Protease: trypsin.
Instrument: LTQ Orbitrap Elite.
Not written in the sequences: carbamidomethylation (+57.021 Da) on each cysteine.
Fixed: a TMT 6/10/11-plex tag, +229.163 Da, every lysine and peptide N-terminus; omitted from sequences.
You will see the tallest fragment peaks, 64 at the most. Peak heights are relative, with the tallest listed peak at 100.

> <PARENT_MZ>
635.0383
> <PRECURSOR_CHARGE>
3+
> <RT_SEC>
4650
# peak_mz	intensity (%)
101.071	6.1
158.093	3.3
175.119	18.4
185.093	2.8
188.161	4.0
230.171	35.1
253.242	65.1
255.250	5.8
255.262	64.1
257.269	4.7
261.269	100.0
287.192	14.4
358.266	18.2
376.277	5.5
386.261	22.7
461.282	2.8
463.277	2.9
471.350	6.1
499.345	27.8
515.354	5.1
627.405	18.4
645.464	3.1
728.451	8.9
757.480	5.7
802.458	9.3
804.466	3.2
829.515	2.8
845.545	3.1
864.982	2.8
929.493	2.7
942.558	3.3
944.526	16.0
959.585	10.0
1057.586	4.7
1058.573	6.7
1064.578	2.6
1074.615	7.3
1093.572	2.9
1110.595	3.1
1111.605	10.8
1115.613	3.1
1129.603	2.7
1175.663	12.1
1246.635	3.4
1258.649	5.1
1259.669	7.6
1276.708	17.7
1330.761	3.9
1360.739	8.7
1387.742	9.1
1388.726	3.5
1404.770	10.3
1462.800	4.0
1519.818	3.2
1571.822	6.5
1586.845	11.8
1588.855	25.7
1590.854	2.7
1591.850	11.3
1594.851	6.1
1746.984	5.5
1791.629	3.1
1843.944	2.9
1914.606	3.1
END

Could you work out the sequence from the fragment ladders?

The precursor ion (m/z 635.0383, charge 3+) has a neutral mass of 1902.093 Da.

y ladder as read from the C-terminus, with water plus a proton (19.018) as the base:
y1 175.119: +156.101 = R
y3 645.464: +470.345 = a gap (could be K(+229.16) + L/I, in either order)
y5 845.545: +200.081 = a gap (could be A + E, in either order)
y6 959.585: +114.040 = N
y7 1074.615: +115.030 = D
y8 1175.663: +101.048 = T
y9 1276.708: +101.045 = T
y10 1404.770: +128.062 = Q
Last y ion to MH+: 498.33 = a gap (could be L/I + R, after taking off the terminal +229.16, in either order)

b-ion ladder, read starting at the N-terminus, from a single proton (1.007):
b1 287.192: +286.185 = G with the terminal +229.16
b2 386.261: +99.069 = V
b3 499.345: +113.084 = L/I
b4 627.405: +128.060 = Q
b5 728.451: +101.046 = T
b7 944.526: +216.075 = a gap (could be D + T, or E + S, in either order)
b8 1058.573: +114.047 = N
b9 1129.603: +71.030 = A
b10 1258.649: +129.046 = E
MH+ minus water minus the last b ion: 626.44 = a gap of unknown composition

Result: GVLQTTDNAE(470.345 Da)R, incomplete where a mass is shown. L = Leu or Ile.

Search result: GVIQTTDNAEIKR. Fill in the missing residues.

- IK(+229.16): calculated 470.342, observed 470.345
Its calculated mass is 1902.094 Da, and the precursor gives 1902.093.

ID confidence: confident
Peak annotations:
230.17: cleaved tag
499.35: b3
386.26: b2
175.12: y1
627.41: b4
358.27: a2
1276.71: y9
944.53: b7
287.19: b1
1175.66: y8
1111.61: b9-H2O
1404.77: y10
959.59: y6
1387.74: y10-NH3
728.45: b5
1259.67: y9-NH3
1074.62: y7
1058.57: b8
101.07: Q immonium
471.35: a3
757.48: y4-NH3
515.35: y2-NH3
1258.65: b10
1057.59: y7-NH3
158.09: y1-NH3
942.56: y6-NH3
845.55: y5
645.46: y3
1129.60: b9